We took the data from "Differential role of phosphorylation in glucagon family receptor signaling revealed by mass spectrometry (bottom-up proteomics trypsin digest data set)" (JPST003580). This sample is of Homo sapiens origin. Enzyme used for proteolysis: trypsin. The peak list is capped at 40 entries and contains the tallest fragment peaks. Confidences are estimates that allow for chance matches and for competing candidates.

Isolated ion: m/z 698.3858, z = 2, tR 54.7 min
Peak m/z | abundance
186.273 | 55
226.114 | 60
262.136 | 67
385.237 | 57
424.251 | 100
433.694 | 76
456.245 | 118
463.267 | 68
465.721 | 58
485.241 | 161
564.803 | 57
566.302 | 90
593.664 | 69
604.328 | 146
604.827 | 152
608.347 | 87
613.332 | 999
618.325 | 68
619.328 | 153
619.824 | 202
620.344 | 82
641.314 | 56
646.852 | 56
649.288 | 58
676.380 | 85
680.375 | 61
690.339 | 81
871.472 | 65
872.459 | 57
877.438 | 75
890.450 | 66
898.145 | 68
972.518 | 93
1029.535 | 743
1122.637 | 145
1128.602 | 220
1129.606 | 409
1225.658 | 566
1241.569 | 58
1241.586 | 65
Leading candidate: (cam)-LPVGTTATLYFR
Estimated confidence: 0.90
Formula: C65H102N16O18
Precursor mass error: +0.9 ppm
Matched intensity: 59%
Backbone bonds with an ion: 6 of 11
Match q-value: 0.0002
Organism: Homo sapiens
Precursor neutral mass: 1394.757 Da
What each peak is: 424.251: b4 | 456.245: internal PVGTT | 485.241: y3 | 564.803: y10(2+) | 604.328: y11-H2O(2+) | 604.827: y11-NH3(2+) | 608.347: b6-H2O | 613.332: y11(2+) | 871.472: y7 | 972.518: y8 | 1029.535: y9 | 1128.602: y10 | 1225.658: y11